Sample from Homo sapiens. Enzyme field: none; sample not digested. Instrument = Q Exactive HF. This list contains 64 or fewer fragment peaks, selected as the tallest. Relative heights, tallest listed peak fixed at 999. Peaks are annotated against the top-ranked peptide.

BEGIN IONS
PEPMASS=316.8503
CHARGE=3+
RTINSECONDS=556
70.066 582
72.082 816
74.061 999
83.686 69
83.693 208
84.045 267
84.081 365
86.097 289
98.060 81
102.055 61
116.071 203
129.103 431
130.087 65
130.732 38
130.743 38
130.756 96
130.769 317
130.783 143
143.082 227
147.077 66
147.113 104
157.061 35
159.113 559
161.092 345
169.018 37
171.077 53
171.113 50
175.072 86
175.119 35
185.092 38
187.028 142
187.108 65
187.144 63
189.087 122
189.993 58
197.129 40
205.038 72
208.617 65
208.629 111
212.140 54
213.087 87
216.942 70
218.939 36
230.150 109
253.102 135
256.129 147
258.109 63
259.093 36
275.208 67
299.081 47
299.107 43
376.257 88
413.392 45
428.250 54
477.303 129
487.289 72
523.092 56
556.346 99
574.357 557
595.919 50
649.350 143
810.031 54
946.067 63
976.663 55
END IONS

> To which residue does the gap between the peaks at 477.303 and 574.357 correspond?
The interval measures 97.054 and matches proline (P), residue mass 97.053.

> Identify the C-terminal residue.
K (lysine).

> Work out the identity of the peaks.
- y1 +K, 147.11
- y1^2+, 74.06
- y2 +K, 275.21
- y3 +T, 376.26
- y4 +T, 477.30
- y5 +P, 574.36
- b2 +TS, 189.09
- y1-18, 129.10
- y1-17, 130.09
- y4-18^2+, 230.15
- y5-18, 556.35
- b2-18, 171.08
- b3-18, 258.11
- a2, 161.09
- internal SS-28, 147.08
- internal SS-18, 157.06
- internal SV-28, 159.11
- internal SS, 175.07
- internal SV, 187.11
- internal VP, 197.13
- internal PTTK, 428.25
- P immonium, 70.07
- V immonium, 72.08
- K-17 immonium, 84.08

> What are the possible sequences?
TSSVPTTKK (prob. 99%)